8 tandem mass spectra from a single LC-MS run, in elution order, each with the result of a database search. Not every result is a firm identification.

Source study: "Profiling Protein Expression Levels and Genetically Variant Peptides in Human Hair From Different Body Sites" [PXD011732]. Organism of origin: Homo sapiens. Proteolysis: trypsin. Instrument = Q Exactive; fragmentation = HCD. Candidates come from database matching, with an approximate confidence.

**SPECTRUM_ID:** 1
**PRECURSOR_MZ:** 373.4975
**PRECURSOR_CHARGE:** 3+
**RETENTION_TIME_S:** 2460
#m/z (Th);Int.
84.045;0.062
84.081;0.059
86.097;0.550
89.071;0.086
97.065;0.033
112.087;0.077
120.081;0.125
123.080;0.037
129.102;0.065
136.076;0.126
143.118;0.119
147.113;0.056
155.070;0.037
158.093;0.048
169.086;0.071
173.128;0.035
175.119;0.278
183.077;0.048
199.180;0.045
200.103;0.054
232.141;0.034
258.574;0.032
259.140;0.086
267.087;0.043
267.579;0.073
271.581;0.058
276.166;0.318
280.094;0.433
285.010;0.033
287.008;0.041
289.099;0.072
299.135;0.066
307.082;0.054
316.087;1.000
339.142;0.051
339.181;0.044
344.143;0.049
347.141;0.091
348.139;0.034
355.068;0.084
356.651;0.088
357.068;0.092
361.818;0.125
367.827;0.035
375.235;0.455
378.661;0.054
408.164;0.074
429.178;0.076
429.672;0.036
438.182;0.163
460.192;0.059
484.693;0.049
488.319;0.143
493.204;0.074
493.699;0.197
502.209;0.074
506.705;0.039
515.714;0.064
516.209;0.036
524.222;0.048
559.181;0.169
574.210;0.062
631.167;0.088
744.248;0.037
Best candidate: AQYDDIVTR plus a calcium ion in place of two protons (+37.947 Da), site not determined [0.90]
Assigned peaks: 86.10 = imm(L/I) | 375.24 = y3 | 276.17 = y2 | 175.12 = y1 | 488.32 = y4 | 136.08 = imm(Y) | 631.17 = b5 | 259.14 = y2-NH3 | 112.09 = imm(R-NH3) | 515.71 = y8-NH3++ | 84.05 = imm(Q-NH3) | 460.19 = y7++ | 378.66 = y6++ | 200.10 = b2 | 183.08 = b2-NH3 | 524.22 = y8++ | 158.09 = y1-NH3 | 744.25 = b6

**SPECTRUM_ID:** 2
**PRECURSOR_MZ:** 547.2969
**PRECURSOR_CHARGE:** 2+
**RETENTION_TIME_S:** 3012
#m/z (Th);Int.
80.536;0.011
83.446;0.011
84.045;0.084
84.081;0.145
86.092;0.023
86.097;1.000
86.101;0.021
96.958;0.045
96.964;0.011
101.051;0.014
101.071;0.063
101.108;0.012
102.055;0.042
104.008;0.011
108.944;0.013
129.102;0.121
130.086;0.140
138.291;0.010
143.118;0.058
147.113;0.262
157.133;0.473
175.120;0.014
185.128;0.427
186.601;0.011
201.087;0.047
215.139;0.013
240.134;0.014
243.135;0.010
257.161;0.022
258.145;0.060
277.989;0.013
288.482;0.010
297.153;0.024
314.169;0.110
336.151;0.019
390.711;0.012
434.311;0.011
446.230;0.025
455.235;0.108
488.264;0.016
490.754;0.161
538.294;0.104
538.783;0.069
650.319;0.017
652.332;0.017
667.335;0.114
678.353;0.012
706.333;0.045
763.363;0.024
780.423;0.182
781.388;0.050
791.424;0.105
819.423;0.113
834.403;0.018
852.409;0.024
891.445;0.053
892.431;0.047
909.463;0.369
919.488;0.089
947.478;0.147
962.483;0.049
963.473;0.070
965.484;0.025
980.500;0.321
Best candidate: LAELEGALQK and a sodium ion in place of a proton (+21.982 Da), position not fixed by the fragments [0.90]
Assigned peaks: 86.10 = imm(L/I) | 157.13 = a2 | 185.13 = b2 | 909.46 = y8 | 980.50 = y9 | 147.11 = y1 | 780.42 = y7 | 490.75 = y9++ | 947.48 = b9 | 84.08 = imm(K-NH3) | 130.09 = y1-NH3 | 129.10 = y1-H2O | 667.34 = y6 | 819.42 = b8 | 314.17 = b3 | 455.24 = y8++ | 791.42 = a8 | 538.29 = p-H2O++ | 919.49 = a9 | 84.05 = imm(E-H2O) | 963.47 = y9-NH3 | 538.78 = p-NH3++ | 101.07 = imm(Q) | 258.15 = y2-NH3 | 891.45 = y8-H2O | 962.48 = y9-H2O | 201.09 = internal-AE | 892.43 = y8-NH3 | 706.33 = b7 | 102.06 = imm(E) | 446.23 = y8-H2O++ | 257.16 = y2-H2O | 215.14 = internal-EL-CO | 390.71 = y7++ | 101.11 = imm(K) | 243.14 = internal-EL

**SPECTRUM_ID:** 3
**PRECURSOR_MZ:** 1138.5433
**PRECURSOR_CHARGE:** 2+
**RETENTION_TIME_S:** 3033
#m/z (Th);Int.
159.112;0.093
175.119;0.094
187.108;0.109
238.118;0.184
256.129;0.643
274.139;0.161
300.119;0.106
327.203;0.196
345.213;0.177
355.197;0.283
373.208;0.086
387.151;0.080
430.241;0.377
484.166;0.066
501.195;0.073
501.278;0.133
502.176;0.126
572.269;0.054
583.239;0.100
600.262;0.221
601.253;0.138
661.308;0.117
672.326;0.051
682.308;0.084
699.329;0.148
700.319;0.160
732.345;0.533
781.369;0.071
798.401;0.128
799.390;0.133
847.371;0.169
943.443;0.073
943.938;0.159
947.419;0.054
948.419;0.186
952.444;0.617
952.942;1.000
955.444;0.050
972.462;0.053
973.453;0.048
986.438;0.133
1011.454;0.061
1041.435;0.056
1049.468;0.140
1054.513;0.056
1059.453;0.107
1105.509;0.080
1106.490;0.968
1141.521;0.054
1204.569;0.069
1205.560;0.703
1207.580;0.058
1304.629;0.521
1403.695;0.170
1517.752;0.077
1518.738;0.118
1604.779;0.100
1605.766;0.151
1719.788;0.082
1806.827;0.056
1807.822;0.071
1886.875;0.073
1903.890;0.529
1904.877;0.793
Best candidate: VSSVPSN(deam)SNVVVGTTN(deam)AC(cam)APSAR [0.85]; alternatively VSSVPSNSN(deam)VVVGTTN(deam)AC(cam)APSAR [0.15]
Elemental formula: C92H154N28O37S
Theoretical neutral mass: 2275.0750 Da
Bond coverage: 18 of 22
Protein's organism: Homo sapiens
Assigned peaks (top candidate): 952.94 = y19++ isotope | 1106.49 = y11 | 1904.88 = y19 isotope | 1205.56 = y12 | 256.13 = b3-H2O | 952.44 = y19++ | 732.35 = y7 | 1903.89 = y19 | 1304.63 = y13 | 430.24 = y4 | 355.20 = b4-H2O | 600.26 = internal-PSN(deam)SNV | 948.42 = y9 | 345.21 = a4 | 1403.70 = y14 | 847.37 = y8 | 274.14 = b3 | 943.94 = y19-NH3++ | 1049.47 = y10 | 501.28 = y5 | 661.31 = y6 | 187.11 = b2 | 300.12 = internal-PSN(deam) | 1604.78 = y16 | 175.12 = y1 | 159.11 = a2 | 373.21 = b4 | 1719.79 = y17 | 387.15 = internal-PSN(deam)S | 943.44 = y19-H2O++ | 501.20 = internal-PSN(deam)SN | 1807.82 = y18 isotope | 1054.51 = b11-NH3 | 1806.83 = y18 | 972.46 = b10 | 672.33 = b7 | 955.44 = b10-NH3

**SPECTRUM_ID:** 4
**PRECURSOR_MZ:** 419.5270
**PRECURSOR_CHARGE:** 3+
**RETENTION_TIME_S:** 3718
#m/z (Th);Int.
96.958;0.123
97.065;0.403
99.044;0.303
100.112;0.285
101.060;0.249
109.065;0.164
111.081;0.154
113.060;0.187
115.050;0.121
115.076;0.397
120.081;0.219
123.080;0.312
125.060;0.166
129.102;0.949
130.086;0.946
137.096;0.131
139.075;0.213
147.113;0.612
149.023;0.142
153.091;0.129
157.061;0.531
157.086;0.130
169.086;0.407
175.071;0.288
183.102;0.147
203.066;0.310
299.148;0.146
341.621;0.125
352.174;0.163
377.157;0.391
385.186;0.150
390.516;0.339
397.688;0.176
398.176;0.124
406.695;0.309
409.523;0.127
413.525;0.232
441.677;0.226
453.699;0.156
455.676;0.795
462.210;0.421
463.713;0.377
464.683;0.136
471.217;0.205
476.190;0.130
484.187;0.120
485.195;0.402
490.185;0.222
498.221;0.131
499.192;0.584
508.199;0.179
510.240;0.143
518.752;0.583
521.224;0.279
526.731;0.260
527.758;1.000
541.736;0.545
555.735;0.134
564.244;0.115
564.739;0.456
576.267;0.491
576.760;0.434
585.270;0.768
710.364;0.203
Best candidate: SDLEAQVESLK plus a calcium ion in place of two protons (+37.947 Da), site not determined [0.90]
Assigned peaks: 527.76 = y9++ | 129.10 = y1-H2O | 130.09 = y1-NH3 | 585.27 = y10++ | 147.11 = y1 | 518.75 = y9-H2O++ | 576.27 = y10-H2O++ | 576.76 = y10-NH3++ | 462.21 = y8-H2O++ | 390.52 = y10+++ | 203.07 = b2 | 406.70 = y7++ | 175.07 = a2 | 413.53 = p-H2O+++ | 471.22 = y8++ | 397.69 = y7-H2O++ | 352.17 = y9+++ | 498.22 = b5-H2O

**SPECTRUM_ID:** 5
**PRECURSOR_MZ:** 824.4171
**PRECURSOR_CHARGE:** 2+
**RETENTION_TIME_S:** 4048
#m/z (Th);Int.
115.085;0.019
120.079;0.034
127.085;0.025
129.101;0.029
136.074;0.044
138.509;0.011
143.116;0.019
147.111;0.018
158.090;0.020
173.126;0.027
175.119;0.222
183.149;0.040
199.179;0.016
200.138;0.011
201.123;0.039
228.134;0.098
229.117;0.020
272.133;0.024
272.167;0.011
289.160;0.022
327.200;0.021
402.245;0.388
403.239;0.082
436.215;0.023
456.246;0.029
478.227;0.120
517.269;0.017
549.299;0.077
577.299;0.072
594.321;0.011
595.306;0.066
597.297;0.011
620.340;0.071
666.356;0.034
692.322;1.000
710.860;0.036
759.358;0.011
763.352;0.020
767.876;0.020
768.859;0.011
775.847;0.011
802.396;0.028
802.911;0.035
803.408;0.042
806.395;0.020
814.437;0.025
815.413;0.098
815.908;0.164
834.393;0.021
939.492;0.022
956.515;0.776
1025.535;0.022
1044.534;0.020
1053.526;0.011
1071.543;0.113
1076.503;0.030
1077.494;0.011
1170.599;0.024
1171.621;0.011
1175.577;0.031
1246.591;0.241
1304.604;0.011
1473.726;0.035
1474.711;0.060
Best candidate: LNVEVDAAPTVDLNR and a sodium ion in place of a proton (+21.982 Da), position not fixed by the fragments [0.90]
Protein's organism: Homo sapiens
Assigned peaks: 692.32 = b6 | 956.52 = y9 | 402.25 = y3 | 1246.59 = b12 | 175.12 = y1 | 815.91 = p-NH3++ | 478.23 = b4 | 1071.54 = y10 | 228.13 = b2 | 815.41 = p-H2O++ | 549.30 = a5 | 577.30 = b5 | 201.12 = internal-TV | 710.86 = y13++ | 1473.73 = b14 | 173.13 = internal-TV-CO | 814.44 = y7 | 1170.60 = y11 | 272.13 = y2-NH3 | 939.49 = y9-NH3 | 289.16 = y2 | 327.20 = b3 | 834.39 = b8 | 229.12 = internal-DL | 763.35 = b7 | 158.09 = y1-NH3 | 767.88 = y14++ | 806.40 = a8 | 517.27 = y4 | 200.14 = a2 | 1304.60 = y12-NH3 | 1053.53 = y10-H2O | 759.36 = y14-NH3++

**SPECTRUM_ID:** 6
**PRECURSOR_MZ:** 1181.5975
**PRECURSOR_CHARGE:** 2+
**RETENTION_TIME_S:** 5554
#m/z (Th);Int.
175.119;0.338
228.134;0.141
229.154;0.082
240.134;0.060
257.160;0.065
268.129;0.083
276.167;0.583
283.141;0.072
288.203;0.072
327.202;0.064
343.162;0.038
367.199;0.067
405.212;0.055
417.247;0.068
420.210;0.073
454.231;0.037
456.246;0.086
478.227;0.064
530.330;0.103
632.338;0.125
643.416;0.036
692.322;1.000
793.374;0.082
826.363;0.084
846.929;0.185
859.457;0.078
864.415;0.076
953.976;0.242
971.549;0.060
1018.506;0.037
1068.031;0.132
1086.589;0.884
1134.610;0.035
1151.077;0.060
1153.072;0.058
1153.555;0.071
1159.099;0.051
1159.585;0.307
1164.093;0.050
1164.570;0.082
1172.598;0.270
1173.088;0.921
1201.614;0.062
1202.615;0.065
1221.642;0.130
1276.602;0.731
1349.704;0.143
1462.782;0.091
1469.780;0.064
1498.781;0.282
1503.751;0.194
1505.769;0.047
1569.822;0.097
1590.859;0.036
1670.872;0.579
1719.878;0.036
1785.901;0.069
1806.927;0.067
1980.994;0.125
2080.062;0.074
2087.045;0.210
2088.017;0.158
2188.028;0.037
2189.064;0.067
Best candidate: LNVEVDTAPTVDLNQVLNETR + a sodium ion in place of a proton (+21.982 Da) (site open) [0.90]
Protein's organism: Homo sapiens
Assigned peaks: 692.32 = b6 | 1173.09 = p-NH3++ | 1086.59 = y9 | 1276.60 = b12 | 276.17 = y2 | 1670.87 = y15 | 175.12 = y1 | 1498.78 = y13 | 1172.60 = p-H2O++ | 2087.05 = b19 | 1503.75 = b14 | 228.13 = b2 | 1068.03 = y19++ | 632.34 = y5 | 1569.82 = y14 | 456.25 = internal-VLNE | 793.37 = b7 | 859.46 = y7 | 864.42 = b8 | 1785.90 = y16 | 1202.62 = y10 isotope | 478.23 = b4 | 327.20 = b3 | 1201.61 = y10 | 405.21 = y3 | 343.16 = internal-DLN | 1018.51 = y18++

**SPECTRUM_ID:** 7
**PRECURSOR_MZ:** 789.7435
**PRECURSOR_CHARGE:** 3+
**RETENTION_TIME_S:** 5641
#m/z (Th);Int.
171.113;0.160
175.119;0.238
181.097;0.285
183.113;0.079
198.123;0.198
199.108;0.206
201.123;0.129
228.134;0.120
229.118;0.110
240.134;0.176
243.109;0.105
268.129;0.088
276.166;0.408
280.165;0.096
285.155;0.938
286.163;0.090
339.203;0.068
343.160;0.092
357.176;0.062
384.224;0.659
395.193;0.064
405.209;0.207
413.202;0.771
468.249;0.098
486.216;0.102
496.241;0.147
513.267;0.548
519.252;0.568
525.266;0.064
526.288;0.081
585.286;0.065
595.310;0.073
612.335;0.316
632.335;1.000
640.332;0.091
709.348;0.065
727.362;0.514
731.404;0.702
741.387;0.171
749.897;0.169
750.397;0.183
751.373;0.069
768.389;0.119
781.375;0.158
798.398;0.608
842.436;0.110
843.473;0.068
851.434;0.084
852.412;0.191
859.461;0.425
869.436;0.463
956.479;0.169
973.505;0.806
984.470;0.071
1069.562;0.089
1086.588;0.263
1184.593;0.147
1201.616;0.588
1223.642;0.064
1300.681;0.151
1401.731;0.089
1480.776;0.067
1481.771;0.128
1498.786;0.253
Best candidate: (cam)-LNVEVDAAPTVDLNQVLNETR [0.85]; alternatively other [0.15]
Elemental formula: C100H167N29O37
Theoretical neutral mass: 2366.2078 Da
Bond coverage: 20 of 20
Protein's organism: Homo sapiens
Assigned peaks: 632.34 = y5 | 285.16 = b2 | 973.51 = y8 | 413.20 = internal-PTVD | 731.40 = y6 | 384.22 = b3 | 798.40 = b7 | 1201.62 = y10 | 519.25 = y4 | 513.27 = b4 | 727.36 = b6 | 869.44 = b8 | 859.46 = y7 | 276.17 = y2 | 612.34 = b5 | 181.10 = internal-PT-H2O | 1086.59 = y9 | 1498.79 = y13 | 175.12 = y1 | 405.21 = y3 | 199.11 = internal-PT | 852.41 = b8-NH3 | 750.40 = y13++ isotope | 240.13 = internal-AAP | 741.39 = y13-NH3++ | 749.90 = y13++ | 956.48 = y8-NH3 | 171.11 = b1 | 781.38 = b7-NH3 | 1300.68 = y11 | 496.24 = b4-NH3 | 1184.59 = y10-NH3 | 201.12 = internal-TV | 1481.77 = y13-NH3 | 228.13 = internal-LN | 229.12 = internal-VE | 842.44 = y7-NH3 | 243.11 = internal-NQ | 343.16 = internal-NVE | 640.33 = internal-PTVDLN | 1401.73 = y12 | 1069.56 = y9-NH3 | 268.13 = b2-NH3 | 526.29 = internal-PTVDL | 183.11 = internal-TV-H2O | 595.31 = b5-NH3 | 1480.78 = y13-H2O | 709.35 = b6-H2O | 357.18 = internal-LNE

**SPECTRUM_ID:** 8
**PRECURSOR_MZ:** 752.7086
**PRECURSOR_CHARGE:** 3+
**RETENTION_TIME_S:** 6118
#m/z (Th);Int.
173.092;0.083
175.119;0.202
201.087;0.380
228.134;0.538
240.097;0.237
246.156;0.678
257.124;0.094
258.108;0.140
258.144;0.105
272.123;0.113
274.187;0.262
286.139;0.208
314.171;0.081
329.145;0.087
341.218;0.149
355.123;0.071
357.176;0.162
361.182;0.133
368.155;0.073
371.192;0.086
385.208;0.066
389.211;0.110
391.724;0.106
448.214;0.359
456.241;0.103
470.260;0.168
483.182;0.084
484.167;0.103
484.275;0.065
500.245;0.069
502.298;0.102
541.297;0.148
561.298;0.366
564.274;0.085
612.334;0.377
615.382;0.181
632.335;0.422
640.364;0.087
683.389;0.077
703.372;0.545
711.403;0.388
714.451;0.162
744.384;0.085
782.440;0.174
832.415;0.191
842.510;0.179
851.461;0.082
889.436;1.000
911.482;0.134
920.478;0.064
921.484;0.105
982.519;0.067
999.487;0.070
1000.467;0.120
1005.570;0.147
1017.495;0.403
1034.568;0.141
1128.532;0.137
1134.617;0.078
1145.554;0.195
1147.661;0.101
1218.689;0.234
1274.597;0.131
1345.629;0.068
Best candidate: (fo)-AKLEAAVAEAEQQGEAALSDAR [0.55]; alternatively AK(fo)LEAAVAEAEQQGEAALSDAR [0.35]
Protein's organism: Homo sapiens
Assigned peaks (top candidate): 889.44 = y9 | 246.16 = y2 | 703.37 = y7 | 228.13 = b2 | 632.34 = y6 | 1017.50 = y10 | 711.40 = b7 | 201.09 = internal-EA | 612.33 = b6 | 561.30 = y5 | 448.21 = y4 | 240.10 = internal-EQ-H2O | 175.12 = y1 | 1145.55 = y11 | 832.42 = y8 | 782.44 = b8 | 470.26 = b4 | 341.22 = b3 | 541.30 = b5 | 258.11 = internal-EQ | 1128.53 = y11-NH3 | 911.48 = b9 | 361.18 = y3 | 1274.60 = y12 | 1000.47 = y10-NH3 | 272.12 = internal-EAA | 391.72 = b8++ | 456.24 = b9++ | 257.12 = internal-QQ | 329.15 = internal-AEQ | 371.19 = internal-EAAV | 564.27 = y11-H2O++ | 173.09 = internal-EA-CO | 314.17 = internal-LEA | 999.49 = y10-H2O | 500.25 = y10-H2O++ | 1345.63 = y13 | 982.52 = b10 | 385.21 = internal-LEAA